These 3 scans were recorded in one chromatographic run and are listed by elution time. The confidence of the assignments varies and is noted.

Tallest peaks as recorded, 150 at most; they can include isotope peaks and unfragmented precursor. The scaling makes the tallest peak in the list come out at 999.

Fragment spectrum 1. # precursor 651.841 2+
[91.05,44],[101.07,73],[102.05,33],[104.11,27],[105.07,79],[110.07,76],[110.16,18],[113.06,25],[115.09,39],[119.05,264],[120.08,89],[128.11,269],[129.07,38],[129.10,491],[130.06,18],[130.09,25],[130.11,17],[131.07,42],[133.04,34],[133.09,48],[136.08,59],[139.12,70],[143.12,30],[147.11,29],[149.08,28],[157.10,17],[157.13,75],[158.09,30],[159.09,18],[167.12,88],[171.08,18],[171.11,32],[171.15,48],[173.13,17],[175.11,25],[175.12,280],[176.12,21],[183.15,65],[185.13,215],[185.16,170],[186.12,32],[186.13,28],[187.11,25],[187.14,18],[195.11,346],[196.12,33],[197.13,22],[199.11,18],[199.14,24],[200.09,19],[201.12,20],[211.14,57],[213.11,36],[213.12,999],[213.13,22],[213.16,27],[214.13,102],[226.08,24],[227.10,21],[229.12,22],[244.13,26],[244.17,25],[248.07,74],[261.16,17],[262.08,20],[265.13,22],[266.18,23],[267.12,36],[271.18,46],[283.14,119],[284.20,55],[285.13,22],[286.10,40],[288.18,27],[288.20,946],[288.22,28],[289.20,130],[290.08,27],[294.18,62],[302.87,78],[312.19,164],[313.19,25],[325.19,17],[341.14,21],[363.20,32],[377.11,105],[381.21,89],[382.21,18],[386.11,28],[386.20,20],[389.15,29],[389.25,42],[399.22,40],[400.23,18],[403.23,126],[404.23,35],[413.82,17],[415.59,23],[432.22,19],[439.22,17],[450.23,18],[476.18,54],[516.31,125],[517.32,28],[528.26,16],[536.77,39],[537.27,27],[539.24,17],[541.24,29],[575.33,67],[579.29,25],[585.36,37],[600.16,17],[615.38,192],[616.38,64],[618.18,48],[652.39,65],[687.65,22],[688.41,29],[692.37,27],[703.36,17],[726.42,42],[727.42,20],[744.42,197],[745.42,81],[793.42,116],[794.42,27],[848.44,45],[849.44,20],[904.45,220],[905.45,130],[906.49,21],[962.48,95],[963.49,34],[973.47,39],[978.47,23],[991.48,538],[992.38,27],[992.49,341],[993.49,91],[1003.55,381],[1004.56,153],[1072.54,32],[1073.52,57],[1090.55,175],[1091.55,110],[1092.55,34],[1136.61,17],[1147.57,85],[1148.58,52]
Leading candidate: [Acetyl]-LGVSC[Carbamidomethyl]EVIDLR
Assignment confidence: 85%
Not ruled out: nothing close
PTMs: acetylation on the N-terminus and carbamidomethylation on C5
Chemical formula: C55H95N15O19S
Bonds covered: 10 of 10
Residues whose order the peaks leave open: none
Peak identities: 102.05 = immonium E, 128.11 = a1, 129.10 = internal GV-CO, 130.11 = internal GV-CO+i, 133.04 = immonium C(cam), 157.10 = internal GV, 158.09 = y1-NH3, 175.12 = y1, 176.12 = y1+i, 185.13 = a2, 185.16 = internal VI-CO, 186.13 = a2+i, 187.11 = internal VS, 195.11 = b2-H2O, 196.12 = b2-H2O+i, 201.12 = internal EV-CO, 213.12 = b2, 213.16 = internal VI, 214.13 = b2+i, 229.12 = internal EV, 244.13 = internal GVS, 248.07 = internal SC[Carbamidomethyl], 262.08 = internal C[Carbamidomethyl]E-CO, 271.18 = y2-NH3, 284.20 = a3, 288.20 = y2, 289.20 = y2+i, 290.08 = internal C[Carbamidomethyl]E, 294.18 = b3-H2O, 312.19 = b3, 313.19 = b3+i, 377.11 = internal SC[Carbamidomethyl]E, 381.21 = b4-H2O, 382.21 = b4-H2O+i, 386.20 = y3-NH3, 389.15 = internal C[Carbamidomethyl]EV, 399.22 = b4, 400.23 = b4+i, 403.23 = y3, 404.23 = y3+i, 476.18 = internal VSC[Carbamidomethyl]E, 516.31 = y4, 517.32 = y4+i, 536.77 = y9-H2O^2, 537.27 = y9-H2O^2+i, 541.24 = b5-H2O, 615.38 = y5, 616.38 = y5+i, 726.42 = y6-H2O, 727.42 = y6-H2O+i, 744.42 = y6, 745.42 = y6+i, 904.45 = y7, 905.45 = y7+i, 973.47 = y8-H2O, 991.48 = y8, 992.49 = y8+i, 993.49 = y8+2i, 1072.54 = y9-H2O, 1073.52 = y9-NH3, 1090.55 = y9, 1091.55 = y9+i, 1092.55 = y9+2i, 1147.57 = y10, 1148.58 = y10+i

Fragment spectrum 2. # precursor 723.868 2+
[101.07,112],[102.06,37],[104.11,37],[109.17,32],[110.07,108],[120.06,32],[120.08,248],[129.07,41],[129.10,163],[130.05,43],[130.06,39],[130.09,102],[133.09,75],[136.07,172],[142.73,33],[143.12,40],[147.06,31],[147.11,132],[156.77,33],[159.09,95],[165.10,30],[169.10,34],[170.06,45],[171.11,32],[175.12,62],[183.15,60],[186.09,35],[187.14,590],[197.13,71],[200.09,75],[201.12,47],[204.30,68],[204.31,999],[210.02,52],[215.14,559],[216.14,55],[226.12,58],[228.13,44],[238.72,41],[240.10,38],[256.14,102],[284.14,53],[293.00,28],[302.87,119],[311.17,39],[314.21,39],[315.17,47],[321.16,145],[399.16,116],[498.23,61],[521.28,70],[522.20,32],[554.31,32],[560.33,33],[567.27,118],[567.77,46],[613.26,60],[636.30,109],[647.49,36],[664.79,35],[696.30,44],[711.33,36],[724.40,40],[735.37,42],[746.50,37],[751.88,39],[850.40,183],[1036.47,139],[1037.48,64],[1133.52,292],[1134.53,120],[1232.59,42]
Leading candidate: TIVPWDVDTVC[Propionamide]K
Assignment confidence: 90%
Not ruled out: nothing close
PTMs: propionamide on C11
Chemical formula: C65H103N15O20S
Bonds covered: 9 of 11
Residues whose order the peaks leave open: T1-I2, T9-V10
Peak identities: 129.10 = y1-H2O, 130.09 = y1-NH3, 147.11 = y1, 159.09 = immonium W, 187.14 = a2, 197.13 = b2-H2O, 201.12 = internal TV, 215.14 = b2, 216.14 = b2+i, 256.14 = internal PW-CO, 284.14 = internal PW, 314.21 = b3, 321.16 = y2, 399.16 = internal PWD, 498.23 = internal VPWD, 521.28 = y4, 567.27 = y9^2, 567.77 = y9^2+i, 613.26 = internal PWDVD, 636.30 = y5, 735.37 = y6, 850.40 = y7, 1036.47 = y8, 1037.48 = y8+i, 1133.52 = y9, 1134.53 = y9+i, 1232.59 = y10

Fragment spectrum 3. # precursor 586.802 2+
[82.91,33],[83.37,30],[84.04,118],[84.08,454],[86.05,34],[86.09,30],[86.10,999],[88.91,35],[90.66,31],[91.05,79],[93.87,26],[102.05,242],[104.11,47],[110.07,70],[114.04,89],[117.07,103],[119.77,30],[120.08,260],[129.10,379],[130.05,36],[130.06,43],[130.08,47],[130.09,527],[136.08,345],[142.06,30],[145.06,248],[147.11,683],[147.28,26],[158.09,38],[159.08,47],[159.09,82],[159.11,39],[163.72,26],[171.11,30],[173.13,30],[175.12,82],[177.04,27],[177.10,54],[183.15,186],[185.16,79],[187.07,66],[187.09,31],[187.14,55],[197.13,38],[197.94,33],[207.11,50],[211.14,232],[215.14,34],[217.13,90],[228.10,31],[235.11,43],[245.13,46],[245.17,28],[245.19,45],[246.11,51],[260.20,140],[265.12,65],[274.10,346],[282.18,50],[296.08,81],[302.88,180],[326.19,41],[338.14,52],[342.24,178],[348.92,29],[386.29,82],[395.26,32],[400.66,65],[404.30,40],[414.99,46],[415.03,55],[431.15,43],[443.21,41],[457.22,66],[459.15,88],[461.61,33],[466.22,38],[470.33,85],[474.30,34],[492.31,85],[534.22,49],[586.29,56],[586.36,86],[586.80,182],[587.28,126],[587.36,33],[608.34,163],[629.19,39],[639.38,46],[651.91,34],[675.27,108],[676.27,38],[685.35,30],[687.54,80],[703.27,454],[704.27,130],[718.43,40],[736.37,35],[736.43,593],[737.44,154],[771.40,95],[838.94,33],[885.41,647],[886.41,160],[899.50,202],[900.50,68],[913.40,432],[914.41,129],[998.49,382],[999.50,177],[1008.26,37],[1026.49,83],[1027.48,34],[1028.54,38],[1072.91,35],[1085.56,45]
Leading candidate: unassigned

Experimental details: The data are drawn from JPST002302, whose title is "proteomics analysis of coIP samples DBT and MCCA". Species: Mus musculus. Co-immunoprecipitation proteomics from mouse hearts to examine interaction partners of BCKDH complex component DBT and of MCCA in wild type versus mitolnc-deficient mice. Specific antibody pull-downs are compared with IgG control pull-downs, with three biological replicates per group, each analysed as several runs. Sample details: treatment: anti-DBT antibody pull-down. Proteolytic enzyme: trypsin. The instrument in this experiment was Q Exactive; ions were fragmented by HCD.